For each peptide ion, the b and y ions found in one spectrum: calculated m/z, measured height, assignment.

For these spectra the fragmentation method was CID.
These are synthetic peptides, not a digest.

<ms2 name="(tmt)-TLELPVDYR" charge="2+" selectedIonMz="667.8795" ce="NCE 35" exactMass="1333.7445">
<peak_mz>1160.640 1004.541 997.577 891.457 882.550 762.414 686.429 649.330 573.345 444.302 338.182 331.218</peak_mz>
<rel_int>2 3 96 2 3 6 16 4 13 3 100 3</rel_int>
<annotation>"b8" "y8" "b7" "y7" "b6" "y6" "b4" "y5" "b3" "b2" "y2" "b1"</annotation>
</ms2>

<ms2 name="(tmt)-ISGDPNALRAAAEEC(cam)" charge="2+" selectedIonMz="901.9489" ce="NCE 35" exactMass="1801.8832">
<peak_mz>1460.643 1373.611 1201.563 997.552 990.467 884.468 813.430 748.407 683.886 648.367 602.335 601.285 487.308 430.286 343.254</peak_mz>
<rel_int>6 2 100 2 1 2 14 8 2 1 71 7 2 2 4</rel_int>
<annotation>"y14" "y13" "y11" "b8" "y9" "b7" "b6" "b13++" "b12++" "b11++" "b4" "y11++" "b3" "b2" "b1"</annotation>
</ms2>

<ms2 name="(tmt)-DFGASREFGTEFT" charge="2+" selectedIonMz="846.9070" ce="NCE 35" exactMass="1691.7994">
<peak_mz>1426.680 1348.617 1297.637 1201.548 1196.590 1144.527 1139.568 1073.490 992.500 986.458 863.457 787.378 713.844 707.356 701.314 674.812 649.322 620.324 598.799 570.288 549.287 497.224 493.733 492.266 432.232 345.197 267.134</peak_mz>
<rel_int>7 43 2 15 2 4 5 7 6 3 5 50 100 7 2 1 11 14 6 7 8 10 1 8 6 33 1</rel_int>
<annotation>"b11" "y12" "b10" "y11" "b9" "y10" "b8" "y9" "b7" "y8" "b6" "b12++" "b11++" "b5" "y6" "y12++" "b10++" "b4" "b9++" "b8++" "b3" "y4" "y8++" "b2" "b6++" "b1" "y2"</annotation>
</ms2>

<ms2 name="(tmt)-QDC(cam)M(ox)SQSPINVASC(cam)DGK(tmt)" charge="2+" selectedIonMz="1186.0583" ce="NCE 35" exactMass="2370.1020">
<peak_mz>1995.841 1938.819 1898.861 1823.792 1738.830 1663.762 1591.795 1576.730 1505.693 1504.763 1406.624 1376.704 1292.581 1289.672 1192.619 1082.444 1079.535 1007.448 995.412 965.492 949.934 869.919 867.354 866.424 796.401 795.387 780.322 708.355 688.856 633.286 548.324 473.256 433.297 376.276 358.229</peak_mz>
<rel_int>4 52 20 2 3 4 13 23 38 6 17 52 24 98 3 44 63 34 29 29 3 4 28 93 14 60 22 15 9 13 9 47 100 9 4</rel_int>
<annotation>"b16" "b15" "y15" "b14" "y14" "b13" "y13" "b12" "b11" "y12" "b10" "y11" "b9" "y10" "y9" "b7" "y8" "y16++" "b6" "y7" "y15++" "y14++" "b5" "y6" "y13++" "y5" "b4" "y4" "y11++" "b3" "y3" "b2" "y2" "y1" "b1"</annotation>
</ms2>

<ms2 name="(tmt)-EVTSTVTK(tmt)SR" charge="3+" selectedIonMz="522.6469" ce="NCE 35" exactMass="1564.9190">
<peak_mz>1108.652 1007.605 947.525 920.573 846.477 819.525 747.409 720.457 696.411 652.895 646.361 619.409 604.364 559.329 554.830 504.306 460.790 458.281 410.266 360.732 359.213 310.208 262.151 175.119</peak_mz>
<rel_int>4 4 4 4 12 4 42 31 100 65 23 8 88 27 31 31 15 27 12 15 35 4 8 19</rel_int>
<annotation>"y8" "y7" "b7" "y6" "b6" "y5" "b5" "y4" "b9++" "b8++" "b4" "y3" "y9++" "b3" "y8++" "y7++" "y6++" "b2" "y5++" "y4++" "b1" "y3++" "y2" "y1"</annotation>
</ms2>

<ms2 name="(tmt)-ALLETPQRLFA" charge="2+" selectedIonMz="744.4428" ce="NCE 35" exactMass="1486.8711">
<peak_mz>1187.678 1074.594 982.577 961.510 832.468 757.466 731.420 656.418 634.367 594.343 569.843 527.375 506.309 414.291 317.687 301.207</peak_mz>
<rel_int>36 40 13 45 85 53 36 100 8 34 40 42 6 40 4 30</rel_int>
<annotation>"y10" "y9" "b7" "y8" "y7" "b5" "y6" "b4" "y5" "y10++" "b8++" "b3" "y4" "b2" "y5++" "b1"</annotation>
</ms2>

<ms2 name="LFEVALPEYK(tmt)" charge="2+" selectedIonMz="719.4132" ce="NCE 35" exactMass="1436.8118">
<peak_mz>1062.551 1048.624 949.556 878.518 765.434 673.392 668.382 589.337 560.308 539.339 489.271 390.202 376.276</peak_mz>
<rel_int>2 1 8 12 100 53 1 2 10 2 3 2 5</rel_int>
<annotation>"b9" "y7" "y6" "y5" "y4" "b6" "y3" "y8++" "b5" "y2" "b4" "b3" "y1"</annotation>
</ms2>

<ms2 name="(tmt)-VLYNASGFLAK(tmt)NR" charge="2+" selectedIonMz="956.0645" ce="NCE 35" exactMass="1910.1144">
<peak_mz>1737.010 1622.967 1582.890 1469.806 1306.743 1265.709 1194.672 1192.700 1121.663 1081.588 1034.631 977.609 934.520 877.498 869.009 830.541 811.987 791.949 790.466 735.407 719.429 717.457 653.875 646.420 605.386 596.854 561.335 489.308 442.323 329.239 289.162</peak_mz>
<rel_int>22 7 68 64 70 14 20 49 58 24 39 11 26 100 28 22 14 34 37 10 60 24 4 14 41 4 4 3 53 48 2</rel_int>
<annotation>"b12" "b11" "y12" "y11" "y10" "b10" "b9" "y9" "y8" "b8" "y7" "y6" "b7" "b6" "b12++" "y5" "b11++" "y12++" "b5" "y11++" "b4" "y4" "y10++" "y3" "b3" "y9++" "y8++" "y6++" "b2" "b1" "y2"</annotation>
</ms2>

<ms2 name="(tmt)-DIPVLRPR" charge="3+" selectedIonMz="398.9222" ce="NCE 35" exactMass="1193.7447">
<peak_mz>767.486 737.478 654.402 640.425 555.334 541.357 510.824 462.297 458.281 428.273 425.785 369.243 345.197 320.716 272.172 271.182 175.119</peak_mz>
<rel_int>2 4 12 3 1 8 9 8 64 3 100 27 55 1 14 4 6</rel_int>
<annotation>"b5" "y6" "b4" "y5" "b3" "y4" "b7++" "b6++" "b2" "y3" "y7++" "y6++" "b1" "y5++" "y2" "y4++" "y1"</annotation>
</ms2>